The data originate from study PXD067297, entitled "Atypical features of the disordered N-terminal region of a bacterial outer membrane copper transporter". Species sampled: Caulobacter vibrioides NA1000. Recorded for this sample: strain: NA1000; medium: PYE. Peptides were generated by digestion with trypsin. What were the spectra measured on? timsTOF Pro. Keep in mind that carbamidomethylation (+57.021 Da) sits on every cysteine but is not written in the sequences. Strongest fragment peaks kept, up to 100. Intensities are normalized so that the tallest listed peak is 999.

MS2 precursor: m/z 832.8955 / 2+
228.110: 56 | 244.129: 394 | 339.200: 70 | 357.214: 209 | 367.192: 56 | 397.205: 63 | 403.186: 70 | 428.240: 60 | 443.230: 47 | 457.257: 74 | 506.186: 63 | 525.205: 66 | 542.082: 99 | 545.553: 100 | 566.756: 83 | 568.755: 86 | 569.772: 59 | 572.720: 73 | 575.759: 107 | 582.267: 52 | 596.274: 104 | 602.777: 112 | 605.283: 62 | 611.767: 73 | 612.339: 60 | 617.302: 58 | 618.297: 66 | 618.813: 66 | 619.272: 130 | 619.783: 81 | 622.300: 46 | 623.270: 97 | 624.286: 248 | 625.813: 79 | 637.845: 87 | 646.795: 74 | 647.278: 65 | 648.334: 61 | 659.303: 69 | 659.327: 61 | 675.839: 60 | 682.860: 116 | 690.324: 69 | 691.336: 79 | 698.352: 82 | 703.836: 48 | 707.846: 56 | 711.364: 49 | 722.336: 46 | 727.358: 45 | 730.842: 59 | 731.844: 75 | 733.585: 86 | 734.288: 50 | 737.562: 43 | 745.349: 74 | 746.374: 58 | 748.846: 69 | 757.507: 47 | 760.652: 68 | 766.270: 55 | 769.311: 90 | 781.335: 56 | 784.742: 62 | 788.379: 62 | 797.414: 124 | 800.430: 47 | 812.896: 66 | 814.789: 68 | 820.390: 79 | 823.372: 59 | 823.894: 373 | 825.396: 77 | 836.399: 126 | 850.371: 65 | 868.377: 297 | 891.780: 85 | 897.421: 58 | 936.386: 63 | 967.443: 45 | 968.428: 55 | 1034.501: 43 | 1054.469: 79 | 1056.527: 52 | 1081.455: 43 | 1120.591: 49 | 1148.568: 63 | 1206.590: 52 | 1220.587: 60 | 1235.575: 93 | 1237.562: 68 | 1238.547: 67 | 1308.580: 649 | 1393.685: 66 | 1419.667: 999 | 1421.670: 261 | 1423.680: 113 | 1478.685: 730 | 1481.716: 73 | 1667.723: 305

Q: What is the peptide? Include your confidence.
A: SSAPSDSHVPSNAALGPA (secure, 99%)

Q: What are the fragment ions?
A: 244.129 = y(3), 339.200 = y(4)-H2O, 357.214 = y(4), 618.297 = y(13)^2, 619.272 = b(13)^2, 730.842 = b(16)-H2O^2, 769.311 = b(8), 788.379 = b(17)^2, 797.414 = y(9), 823.894 = precursor-H2O^2, 850.371 = b(9)-H2O, 868.377 = b(9), 1120.591 = y(12), 1237.562 = b(13), 1308.580 = b(14), 1419.667 = y(15), 1421.670 = b(15), 1478.685 = b(16)

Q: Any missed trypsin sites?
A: None were missed.

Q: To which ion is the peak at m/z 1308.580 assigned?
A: What appears at m/z 1308.580 is b(14), namely the first 14 residues (SSAPSDSHVPSNAA), charge 1+.

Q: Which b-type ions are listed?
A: b8, b9, b13, b14, b15, b16 and b17.

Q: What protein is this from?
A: Melibiose carrier protein (CCNA_01822, A0A0H3C8W4), residues 452 to 469.